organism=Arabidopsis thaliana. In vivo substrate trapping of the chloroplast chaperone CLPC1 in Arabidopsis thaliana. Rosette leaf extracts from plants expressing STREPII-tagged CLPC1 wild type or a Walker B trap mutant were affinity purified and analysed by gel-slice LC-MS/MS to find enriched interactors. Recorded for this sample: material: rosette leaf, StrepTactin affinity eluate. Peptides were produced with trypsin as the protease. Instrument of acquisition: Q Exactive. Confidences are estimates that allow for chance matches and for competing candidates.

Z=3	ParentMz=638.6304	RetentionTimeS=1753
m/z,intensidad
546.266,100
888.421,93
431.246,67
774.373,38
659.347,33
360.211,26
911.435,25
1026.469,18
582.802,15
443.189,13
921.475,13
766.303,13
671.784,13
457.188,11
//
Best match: GKM(ox)C(cam)C(cam)LFINDLDAGAGR (90%)
Molecular formula: C78H128N24O26S3 | Theoretical neutral mass: 1912.8594 Da | Intensity explained: 64% | Measured neutral mass: 1912.869 Da
Peak identities: 546.27 [y6] | 659.35 [y7] | 774.37 [y8] | 888.42 [y9] | 766.30 [b6] | 457.19 [b7^2+] | 1026.47 [b8]